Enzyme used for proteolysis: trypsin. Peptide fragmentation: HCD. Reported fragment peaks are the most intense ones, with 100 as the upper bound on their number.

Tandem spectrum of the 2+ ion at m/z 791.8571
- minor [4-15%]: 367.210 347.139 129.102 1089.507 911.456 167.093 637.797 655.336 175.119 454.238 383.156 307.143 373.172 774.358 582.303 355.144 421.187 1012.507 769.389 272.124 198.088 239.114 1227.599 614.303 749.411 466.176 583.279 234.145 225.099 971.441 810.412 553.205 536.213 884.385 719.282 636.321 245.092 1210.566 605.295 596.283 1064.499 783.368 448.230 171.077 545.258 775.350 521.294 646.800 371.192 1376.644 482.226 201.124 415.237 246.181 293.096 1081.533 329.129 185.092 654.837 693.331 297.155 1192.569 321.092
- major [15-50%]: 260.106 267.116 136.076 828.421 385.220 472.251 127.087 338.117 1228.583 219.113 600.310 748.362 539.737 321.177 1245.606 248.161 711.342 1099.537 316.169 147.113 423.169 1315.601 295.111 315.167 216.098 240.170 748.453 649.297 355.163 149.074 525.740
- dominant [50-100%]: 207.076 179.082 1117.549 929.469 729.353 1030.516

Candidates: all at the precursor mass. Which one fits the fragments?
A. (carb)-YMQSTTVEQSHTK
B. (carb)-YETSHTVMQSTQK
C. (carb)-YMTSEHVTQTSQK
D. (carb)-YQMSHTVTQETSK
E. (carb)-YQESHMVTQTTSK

Option A.

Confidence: 90%
Peaks accounted for: y1-H2O (129.102), Y immonium (136.076), y1 (147.113), a1 (179.082), QS-H2O internal (198.088), TV internal (201.124), b1 (207.076), QS internal (216.098), SH internal (225.099), HT internal (239.114), y2 (248.161), MQ internal (260.106), MQS-H2O internal (329.129), b2 (338.117), MQS internal (347.139), y3-H2O (367.210), y3 (385.220), y4-H2O (454.238), b3 (466.176), y4 (472.251), b4 (553.205), y5-H2O (582.303), y5-NH3 (583.279), y5 (600.310), y11-H2O++ (614.303), y6-H2O (711.342), y6 (729.353), y7-H2O (810.412), y7 (828.421), y8-H2O (911.456), y8 (929.469), y9-H2O (1012.507), y9 (1030.516), y10-H2O (1099.537), y10 (1117.549), y11-H2O (1227.599), y11-NH3 (1228.583), y11 (1245.606), y12 (1376.644)